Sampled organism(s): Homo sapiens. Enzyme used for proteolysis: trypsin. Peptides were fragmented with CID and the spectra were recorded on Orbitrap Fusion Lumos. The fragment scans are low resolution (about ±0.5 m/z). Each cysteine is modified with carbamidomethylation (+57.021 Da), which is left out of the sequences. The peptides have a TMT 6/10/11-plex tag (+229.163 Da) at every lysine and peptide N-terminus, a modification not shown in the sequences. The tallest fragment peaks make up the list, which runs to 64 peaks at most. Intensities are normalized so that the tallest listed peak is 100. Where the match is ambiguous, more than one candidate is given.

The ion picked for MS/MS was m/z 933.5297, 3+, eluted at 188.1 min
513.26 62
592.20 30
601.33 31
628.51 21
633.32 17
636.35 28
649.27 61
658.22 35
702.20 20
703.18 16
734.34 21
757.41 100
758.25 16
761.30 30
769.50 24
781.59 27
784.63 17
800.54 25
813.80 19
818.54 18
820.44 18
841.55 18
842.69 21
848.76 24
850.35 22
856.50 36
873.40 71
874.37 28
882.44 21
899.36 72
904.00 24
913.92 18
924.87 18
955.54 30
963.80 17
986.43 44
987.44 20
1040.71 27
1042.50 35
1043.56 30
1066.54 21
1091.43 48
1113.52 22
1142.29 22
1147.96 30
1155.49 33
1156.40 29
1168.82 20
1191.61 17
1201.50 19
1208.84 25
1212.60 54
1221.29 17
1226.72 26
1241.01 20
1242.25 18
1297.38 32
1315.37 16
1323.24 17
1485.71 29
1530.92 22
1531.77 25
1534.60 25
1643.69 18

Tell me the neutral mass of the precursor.
From (m/z − 1.00728) × 3 we get 2797.567 Da.

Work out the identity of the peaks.
513.26: y2, 628.51: y3, 757.41: y4, 856.50: y5, 955.54: y6, 1042.50: y7, 1155.49: y8, 850.35: y13++, 963.80: y15++, 800.54: y20+++, 873.40: b7, 986.43: b8, 1201.50: b10, 658.22: b11++, 1530.92: b13, 1643.69: b14, 1212.60: b21++, 758.25: y4 isotope, 874.37: b7 isotope, 987.44: b8 isotope, 1156.40: y8 isotope, 1531.77: b13 isotope

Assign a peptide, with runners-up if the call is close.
{"AVTAMGILNTIDTLLSVVEDHK": "99%"}

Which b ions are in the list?
b7, b8, b10, b11, b13, b14 and b21.

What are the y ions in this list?
y2, y3, y4, y5, y6, y7, y8, y13, y15 and y20.

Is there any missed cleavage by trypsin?
No.

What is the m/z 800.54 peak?
It is y20+++ at m/z 800.54: the last 20 residues (TAMGILNTIDTLLSVVEDHK), charge 3+.